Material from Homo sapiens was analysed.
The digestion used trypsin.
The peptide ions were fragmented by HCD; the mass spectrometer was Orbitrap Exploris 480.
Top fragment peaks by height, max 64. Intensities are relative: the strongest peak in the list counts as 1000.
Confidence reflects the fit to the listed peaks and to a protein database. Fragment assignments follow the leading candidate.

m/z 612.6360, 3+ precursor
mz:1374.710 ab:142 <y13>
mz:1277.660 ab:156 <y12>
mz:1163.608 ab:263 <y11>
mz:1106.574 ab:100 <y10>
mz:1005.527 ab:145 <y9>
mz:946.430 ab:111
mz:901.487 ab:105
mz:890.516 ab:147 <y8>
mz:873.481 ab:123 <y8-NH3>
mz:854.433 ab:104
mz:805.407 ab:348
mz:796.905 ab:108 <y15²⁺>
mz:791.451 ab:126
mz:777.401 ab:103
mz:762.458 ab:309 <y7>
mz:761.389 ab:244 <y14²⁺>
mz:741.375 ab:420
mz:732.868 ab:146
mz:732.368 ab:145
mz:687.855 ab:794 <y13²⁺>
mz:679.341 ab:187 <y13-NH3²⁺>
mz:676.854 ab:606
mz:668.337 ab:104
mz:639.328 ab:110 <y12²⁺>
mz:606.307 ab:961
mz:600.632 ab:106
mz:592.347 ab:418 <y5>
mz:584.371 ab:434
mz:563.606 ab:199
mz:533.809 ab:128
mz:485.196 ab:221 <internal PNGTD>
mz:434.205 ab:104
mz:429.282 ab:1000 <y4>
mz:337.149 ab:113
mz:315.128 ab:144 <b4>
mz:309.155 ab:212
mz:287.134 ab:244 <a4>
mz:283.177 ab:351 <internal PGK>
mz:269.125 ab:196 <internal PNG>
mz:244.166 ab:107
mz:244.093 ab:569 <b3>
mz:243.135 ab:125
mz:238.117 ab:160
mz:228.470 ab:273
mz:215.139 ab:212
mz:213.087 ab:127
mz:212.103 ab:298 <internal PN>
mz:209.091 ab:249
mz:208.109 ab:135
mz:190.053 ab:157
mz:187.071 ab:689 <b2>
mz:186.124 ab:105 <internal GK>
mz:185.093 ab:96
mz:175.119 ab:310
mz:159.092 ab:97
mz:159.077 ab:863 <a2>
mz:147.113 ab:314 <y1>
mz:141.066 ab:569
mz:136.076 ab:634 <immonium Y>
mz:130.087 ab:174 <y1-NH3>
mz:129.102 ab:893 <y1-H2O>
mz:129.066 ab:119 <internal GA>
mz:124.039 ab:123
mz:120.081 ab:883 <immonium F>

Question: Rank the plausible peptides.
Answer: GEGAFPNGTDQGIYPGKK [confident]